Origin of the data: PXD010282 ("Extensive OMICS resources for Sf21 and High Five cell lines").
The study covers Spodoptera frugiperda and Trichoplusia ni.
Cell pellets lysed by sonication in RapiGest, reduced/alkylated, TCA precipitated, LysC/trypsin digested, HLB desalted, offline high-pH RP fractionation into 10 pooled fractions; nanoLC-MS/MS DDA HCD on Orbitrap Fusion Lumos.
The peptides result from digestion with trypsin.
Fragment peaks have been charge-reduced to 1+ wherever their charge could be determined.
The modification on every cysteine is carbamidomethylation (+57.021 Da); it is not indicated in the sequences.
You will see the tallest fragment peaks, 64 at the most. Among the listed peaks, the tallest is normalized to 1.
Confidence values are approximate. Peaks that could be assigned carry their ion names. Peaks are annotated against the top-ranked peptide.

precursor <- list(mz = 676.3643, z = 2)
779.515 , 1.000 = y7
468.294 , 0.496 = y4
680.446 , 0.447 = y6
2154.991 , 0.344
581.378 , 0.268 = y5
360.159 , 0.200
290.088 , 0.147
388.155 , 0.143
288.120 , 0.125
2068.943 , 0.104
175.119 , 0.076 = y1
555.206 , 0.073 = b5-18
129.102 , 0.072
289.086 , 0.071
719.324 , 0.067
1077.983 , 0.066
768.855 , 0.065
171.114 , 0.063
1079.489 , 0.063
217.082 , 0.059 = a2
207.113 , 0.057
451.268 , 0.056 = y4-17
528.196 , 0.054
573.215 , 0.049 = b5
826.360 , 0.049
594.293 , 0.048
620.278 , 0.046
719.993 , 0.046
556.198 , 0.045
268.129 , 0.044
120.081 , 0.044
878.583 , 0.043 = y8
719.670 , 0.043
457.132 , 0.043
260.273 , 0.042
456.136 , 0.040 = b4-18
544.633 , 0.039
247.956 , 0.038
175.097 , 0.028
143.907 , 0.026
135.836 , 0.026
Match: EDDNVVVLPPVR, near certain
Modified residues: none; Formula: C59H98N16O20; Calculated monoisotopic mass: 1350.7143 Da; Mass error: -0.2 ppm; Intensity explained: 54%; Bonds covered: 6 of 11; Species: Trichoplusia ni